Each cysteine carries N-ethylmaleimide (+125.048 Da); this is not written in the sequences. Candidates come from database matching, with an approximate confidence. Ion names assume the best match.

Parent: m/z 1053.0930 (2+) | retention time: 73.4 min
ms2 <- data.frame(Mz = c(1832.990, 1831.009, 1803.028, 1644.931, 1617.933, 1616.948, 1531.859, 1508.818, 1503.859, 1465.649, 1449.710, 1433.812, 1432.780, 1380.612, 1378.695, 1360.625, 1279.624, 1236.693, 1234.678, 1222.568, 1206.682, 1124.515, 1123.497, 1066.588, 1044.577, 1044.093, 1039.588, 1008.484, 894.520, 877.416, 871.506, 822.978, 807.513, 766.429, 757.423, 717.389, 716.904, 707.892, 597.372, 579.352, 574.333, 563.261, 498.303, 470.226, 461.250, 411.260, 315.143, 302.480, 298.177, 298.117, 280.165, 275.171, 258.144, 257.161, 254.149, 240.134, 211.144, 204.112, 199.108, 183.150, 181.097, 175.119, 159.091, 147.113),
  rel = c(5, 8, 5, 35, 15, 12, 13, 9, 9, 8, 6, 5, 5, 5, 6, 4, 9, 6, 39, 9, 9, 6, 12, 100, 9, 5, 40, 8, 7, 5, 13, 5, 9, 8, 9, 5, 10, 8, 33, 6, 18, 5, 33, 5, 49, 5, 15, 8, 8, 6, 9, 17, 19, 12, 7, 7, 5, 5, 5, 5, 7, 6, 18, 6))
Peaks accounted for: y1 at 147.11, y2 at 275.17, y3 at 461.25, y4 at 574.33, y7 at 871.51, y9 at 1039.59, y14 at 1508.82, b4 at 498.30, b5 at 597.37, b7 at 807.51, b10 at 1066.59, b12 at 1234.68, b14 at 1432.78, b14++ at 716.90, b15 at 1531.86, b15++ at 766.43, b16 at 1644.93, b16++ at 822.98, b17 at 1831.01, y2-H2O at 257.16, y2-NH3 at 258.14, y6-NH3 at 757.42, b5-H2O at 579.35, b14-H2O++ at 707.89, a12 at 1206.68, a15 at 1503.86, p-H2O++ at 1044.09, p-NH3++ at 1044.58, int. PT-H2O at 181.10, int. PI-CO at 183.15, int. PT at 199.11, int. PI at 211.14, int. PIS-H2O at 280.17, int. PIS at 298.18, int. WQ at 315.14, int. PTVI at 411.26, int. PISGD at 470.23, immonium W at 159.09
Top hit: LRLDVPISGDPAPTVIWQK - 0.99
PTMs: none; Molecular formula: C97H157N25O27; Monoisotopic mass: 2104.1681 Da; Intensity explained: 78%; Bond coverage: 10 of 18; Protein: Myosin-binding protein C, cardiac-type (Mybpc3, P56741); Location: 667-685; Precursor neutral mass: 2104.171 Da

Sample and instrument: Material from Rattus norvegicus was analysed. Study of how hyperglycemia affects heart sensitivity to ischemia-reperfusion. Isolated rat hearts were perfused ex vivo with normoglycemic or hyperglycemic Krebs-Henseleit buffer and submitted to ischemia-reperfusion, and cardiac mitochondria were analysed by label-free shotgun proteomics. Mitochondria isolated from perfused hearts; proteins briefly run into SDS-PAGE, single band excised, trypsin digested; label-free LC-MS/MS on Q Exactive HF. Recorded for this sample: material: cardiac mitochondria; treatment: ex vivo ischemia-reperfusion; medium: hyperglycemic Krebs-Henseleit buffer. Proteins were digested with trypsin. The experiment used Q Exactive HF as its mass spectrometer.